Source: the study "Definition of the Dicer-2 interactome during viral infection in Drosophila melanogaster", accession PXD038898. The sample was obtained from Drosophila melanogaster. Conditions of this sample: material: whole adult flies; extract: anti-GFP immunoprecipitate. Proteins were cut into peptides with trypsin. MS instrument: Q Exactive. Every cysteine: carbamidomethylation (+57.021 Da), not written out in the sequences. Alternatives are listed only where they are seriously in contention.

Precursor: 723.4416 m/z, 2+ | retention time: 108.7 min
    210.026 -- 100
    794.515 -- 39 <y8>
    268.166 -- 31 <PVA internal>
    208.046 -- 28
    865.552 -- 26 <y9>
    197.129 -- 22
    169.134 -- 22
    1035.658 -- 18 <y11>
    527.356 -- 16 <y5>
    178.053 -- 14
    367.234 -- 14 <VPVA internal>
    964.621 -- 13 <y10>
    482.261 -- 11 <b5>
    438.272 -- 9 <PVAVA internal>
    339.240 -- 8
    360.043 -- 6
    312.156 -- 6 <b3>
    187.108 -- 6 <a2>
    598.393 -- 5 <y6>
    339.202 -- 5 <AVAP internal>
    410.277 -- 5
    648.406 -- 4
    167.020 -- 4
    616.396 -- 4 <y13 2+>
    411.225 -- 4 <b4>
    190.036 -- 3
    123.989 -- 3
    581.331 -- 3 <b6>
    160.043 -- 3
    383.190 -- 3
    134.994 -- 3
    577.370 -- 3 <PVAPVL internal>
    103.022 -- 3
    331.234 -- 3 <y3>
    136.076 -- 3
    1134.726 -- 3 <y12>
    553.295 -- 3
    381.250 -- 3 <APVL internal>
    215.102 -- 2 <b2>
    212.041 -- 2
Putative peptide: DVPVAVAPVAPVLAK (confidence 0.99)
Elemental formula: C68H116N16O18; Precursor mass error: +2.3 ppm; Matched intensity: 48%; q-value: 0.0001; Protein's organism: Drosophila melanogaster